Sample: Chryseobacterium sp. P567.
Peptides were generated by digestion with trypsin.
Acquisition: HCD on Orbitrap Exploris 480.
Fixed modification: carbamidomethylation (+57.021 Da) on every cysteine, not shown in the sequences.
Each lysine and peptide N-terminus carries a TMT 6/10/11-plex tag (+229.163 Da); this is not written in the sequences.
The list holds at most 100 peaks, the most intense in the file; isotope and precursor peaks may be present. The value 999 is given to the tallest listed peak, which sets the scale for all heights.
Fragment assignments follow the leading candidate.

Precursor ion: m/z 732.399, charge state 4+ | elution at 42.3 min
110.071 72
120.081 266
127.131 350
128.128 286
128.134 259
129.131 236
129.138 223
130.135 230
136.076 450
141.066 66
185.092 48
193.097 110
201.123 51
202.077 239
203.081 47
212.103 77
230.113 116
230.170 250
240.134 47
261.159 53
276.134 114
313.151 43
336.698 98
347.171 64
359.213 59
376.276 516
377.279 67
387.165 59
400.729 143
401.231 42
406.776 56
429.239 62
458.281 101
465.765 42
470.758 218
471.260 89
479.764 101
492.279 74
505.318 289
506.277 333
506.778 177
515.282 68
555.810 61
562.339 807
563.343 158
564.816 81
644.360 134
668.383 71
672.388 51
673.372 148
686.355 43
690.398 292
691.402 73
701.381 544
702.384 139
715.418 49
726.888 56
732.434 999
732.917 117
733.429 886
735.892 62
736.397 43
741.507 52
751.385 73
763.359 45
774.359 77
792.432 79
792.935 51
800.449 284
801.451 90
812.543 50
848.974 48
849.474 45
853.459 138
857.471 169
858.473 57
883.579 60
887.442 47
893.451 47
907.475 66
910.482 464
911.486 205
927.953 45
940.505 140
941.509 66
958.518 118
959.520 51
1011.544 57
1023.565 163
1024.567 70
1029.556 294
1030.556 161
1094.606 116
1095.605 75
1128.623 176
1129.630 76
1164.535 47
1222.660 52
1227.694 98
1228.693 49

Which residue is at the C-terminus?
It is lysine (K).

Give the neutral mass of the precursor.
First m/z − 1.00728, then × 4: 2925.567 Da.

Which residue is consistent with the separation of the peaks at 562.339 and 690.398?
Taking the difference yields 128.059, in agreement with glutamine (Q), residue mass 128.059.

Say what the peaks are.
{"376.276": "y1 +K", "505.318": "y2 +E", "562.339": "y3 +G", "690.398": "y4 +Q", "853.459": "y5 +Y", "910.482": "y6 +G", "1023.565": "y7 +L", "1094.606": "y8 +A", "1222.660": "y9 +Q", "359.213": "b1 +E", "458.281": "b2 +V", "644.360": "b3 +W", "701.381": "b4 +G", "800.449": "b5 +V", "857.471": "b6 +G", "958.518": "b7 +T", "1029.556": "b8 +A", "1128.623": "b9 +V", "1227.694": "b10 +V", "672.388": "y4-H2O", "673.372": "y4-NH3", "336.698": "y4-H2O(2+)", "893.451": "y6-NH3", "940.505": "b7-H2O", "1011.544": "b8-H2O", "201.123": "internal VT", "212.103": "internal TQ-H2O", "230.113": "internal TQ", "276.134": "internal QF", "347.171": "internal FQA", "120.081": "imm(F)", "136.076": "imm(Y)", "230.170": "whole tag", "127.131": "tag reporter", "128.128": "tag reporter", "128.134": "tag reporter", "129.131": "tag reporter", "129.138": "tag reporter", "130.135": "tag reporter", "377.279": "y1 iso1", "563.343": "y3 iso1", "691.402": "y4 iso1", "702.384": "b4 iso1", "801.451": "b5 iso1", "858.473": "b6 iso1", "911.486": "y6 iso1", "941.509": "b7-H2O iso1", "959.520": "b7 iso1", "1024.567": "y7 iso1", "1030.556": "b8 iso1", "1095.605": "y8 iso1", "1129.630": "b9 iso1", "1228.693": "b10 iso1"}

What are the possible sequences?
EVWGVGTAVVTTQFQALGYQGEK
ID confidence: 99%

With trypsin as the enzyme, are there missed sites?
None present.

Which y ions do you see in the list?
y1, y2, y3, y4, y5, y6, y7, y8 and y9.